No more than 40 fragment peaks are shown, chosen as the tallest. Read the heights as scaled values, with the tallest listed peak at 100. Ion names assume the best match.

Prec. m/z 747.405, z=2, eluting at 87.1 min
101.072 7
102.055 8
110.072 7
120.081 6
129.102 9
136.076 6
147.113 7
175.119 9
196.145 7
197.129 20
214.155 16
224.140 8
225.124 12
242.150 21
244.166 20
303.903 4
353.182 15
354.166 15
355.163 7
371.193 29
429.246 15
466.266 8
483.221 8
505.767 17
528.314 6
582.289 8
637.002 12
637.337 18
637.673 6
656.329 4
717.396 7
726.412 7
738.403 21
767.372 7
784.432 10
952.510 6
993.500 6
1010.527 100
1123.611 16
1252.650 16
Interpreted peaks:
| m/z | ion |
|---|---|
| 147.113 | y1 |
| 244.166 | y2 |
| 429.246 | y4 |
| 528.314 | y5 |
| 784.432 | y7 |
| 1010.527 | y9 |
| 505.767 | y9(2+) |
| 1123.611 | y10 |
| 1252.650 | y11 |
| 242.150 | b2 |
| 371.193 | b3 |
| 129.102 | y1-18 |
| 993.500 | y9-17 |
| 224.140 | b2-18 |
| 225.124 | b2-17 |
| 353.182 | b3-18 |
| 354.166 | b3-17 |
| 466.266 | b4-18 |
| 101.072 | a1 |
| 214.155 | a2 |
| 738.403 | precursor-18(2+) |
| 355.163 | internal PEQ |
| 483.221 | internal PEQQ |
| 582.289 | internal PEQQV |
| 102.055 | imm. E |
Leading candidate: QLELPEQQVGQPK (very high, 99%)
From protein: Involucrin (IVL, P07476) | Residues: 489-501 | Species: Homo sapiens | Precursor neutral mass: 1492.795 Da

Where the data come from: Organism: Homo sapiens. Sample details: material: stimulated saliva; extract: LysC and trypsin digest; method: nano-LC C18 reversed phase, Q Exactive HF, top12 DDA HCD. Peptides were fragmented with HCD.